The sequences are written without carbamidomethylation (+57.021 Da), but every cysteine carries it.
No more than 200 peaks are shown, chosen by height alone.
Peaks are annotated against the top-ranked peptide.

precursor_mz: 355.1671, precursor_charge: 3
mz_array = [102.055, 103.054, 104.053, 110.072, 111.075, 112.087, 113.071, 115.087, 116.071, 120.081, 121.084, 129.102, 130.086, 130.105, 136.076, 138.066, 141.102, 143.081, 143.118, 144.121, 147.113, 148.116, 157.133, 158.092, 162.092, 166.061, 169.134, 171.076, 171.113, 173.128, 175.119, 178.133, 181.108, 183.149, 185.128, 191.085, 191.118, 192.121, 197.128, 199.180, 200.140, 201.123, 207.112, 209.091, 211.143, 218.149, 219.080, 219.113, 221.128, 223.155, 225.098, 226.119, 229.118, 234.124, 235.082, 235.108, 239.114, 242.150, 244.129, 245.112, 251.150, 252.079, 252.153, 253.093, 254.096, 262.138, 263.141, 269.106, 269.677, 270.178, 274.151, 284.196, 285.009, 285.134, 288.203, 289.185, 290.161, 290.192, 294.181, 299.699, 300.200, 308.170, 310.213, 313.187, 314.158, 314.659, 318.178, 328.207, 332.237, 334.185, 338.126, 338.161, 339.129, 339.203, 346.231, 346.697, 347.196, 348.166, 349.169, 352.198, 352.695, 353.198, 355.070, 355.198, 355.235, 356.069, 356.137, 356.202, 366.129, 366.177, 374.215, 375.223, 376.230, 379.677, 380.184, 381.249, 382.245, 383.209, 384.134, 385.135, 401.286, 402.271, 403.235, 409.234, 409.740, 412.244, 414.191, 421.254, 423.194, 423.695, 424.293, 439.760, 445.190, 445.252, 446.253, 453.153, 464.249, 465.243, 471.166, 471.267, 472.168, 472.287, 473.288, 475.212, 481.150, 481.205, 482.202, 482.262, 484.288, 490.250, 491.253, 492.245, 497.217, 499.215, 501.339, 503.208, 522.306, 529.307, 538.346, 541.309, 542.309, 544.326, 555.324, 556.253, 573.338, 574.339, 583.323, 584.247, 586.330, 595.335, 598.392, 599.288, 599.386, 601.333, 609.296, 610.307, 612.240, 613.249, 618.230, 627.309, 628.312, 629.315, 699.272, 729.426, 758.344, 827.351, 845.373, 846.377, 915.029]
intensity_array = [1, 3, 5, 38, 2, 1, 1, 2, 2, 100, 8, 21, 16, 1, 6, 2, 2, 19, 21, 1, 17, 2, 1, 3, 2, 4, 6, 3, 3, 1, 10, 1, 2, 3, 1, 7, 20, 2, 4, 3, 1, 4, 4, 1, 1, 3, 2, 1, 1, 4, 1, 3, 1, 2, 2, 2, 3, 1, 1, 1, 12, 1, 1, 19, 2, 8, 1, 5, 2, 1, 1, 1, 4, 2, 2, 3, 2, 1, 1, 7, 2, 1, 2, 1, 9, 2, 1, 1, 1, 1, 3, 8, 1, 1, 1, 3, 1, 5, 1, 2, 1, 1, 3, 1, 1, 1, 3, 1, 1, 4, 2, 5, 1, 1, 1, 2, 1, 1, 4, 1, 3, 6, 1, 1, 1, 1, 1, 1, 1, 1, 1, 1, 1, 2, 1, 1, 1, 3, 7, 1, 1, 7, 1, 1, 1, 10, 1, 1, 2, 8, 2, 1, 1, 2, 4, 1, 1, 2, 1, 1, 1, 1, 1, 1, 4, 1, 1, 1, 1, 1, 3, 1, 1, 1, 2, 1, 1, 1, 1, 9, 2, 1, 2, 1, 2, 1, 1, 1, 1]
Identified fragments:
immonium M: 104.053
immonium H: 110.072
immonium H iso1: 111.075
immonium F: 120.081
immonium F iso1: 121.084
y1-H2O: 129.102
y1-NH3: 130.086
y1-H2O iso1: 130.105
y1: 147.113
y1 iso1: 148.116
internal SM-CO: 191.085
a2: 191.118
a2 iso1: 192.121
internal DI-CO: 201.123
internal FS-CO: 207.112
internal SM: 219.080
b2: 219.113
internal HD-CO: 225.098
internal DI: 229.118
internal FS: 235.108
y2-H2O: 244.129
y2-NH3: 245.112
internal HD: 253.093
internal HD iso1: 254.096
y2: 262.138
y2 iso1: 263.141
internal MH: 269.106
y5²⁺: 314.158
y5²⁺ iso1: 314.659
internal SMH-H2O: 338.126
internal SMH-H2O iso1: 339.129
internal SMH: 356.137
internal HDI: 366.177
y3: 375.223
y3 iso1: 376.230
y6²⁺: 379.677
internal MHD: 384.134
internal MHD iso1: 385.135
y7-H2O²⁺: 414.191
y7²⁺: 423.194
y7²⁺ iso1: 423.695
internal SMHD: 471.166
internal SMHD iso1: 472.168
internal HDID: 481.205
y4: 490.250
y4 iso1: 491.253
internal MHDI: 497.217
internal FSMH: 503.208
y5-H2O: 609.296
y5: 627.309
y5 iso1: 628.312
y5 iso2: 629.315
y6: 758.344
y7: 845.373
y7 iso1: 846.377
Interpretation: AFSMHDIDK (confidence 99%)
Modifications: none; Mass error: -0.9 ppm; Intensity explained: 57%; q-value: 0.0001; Species: Neurospora crassa; Order not shown by the fragments: A1-F2

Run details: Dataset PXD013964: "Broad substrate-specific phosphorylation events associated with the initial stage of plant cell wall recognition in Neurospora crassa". Species of origin: Neurospora crassa. Sample details: strain: FGSC 2489; genotype: wild type; medium: Vogel's salts, pre-grown on 2% sucrose; treatment: glucomannodextrins; dose: 2 mM; time: 2 minute. The protease used was trypsin. Analysis was carried out on Q Exactive.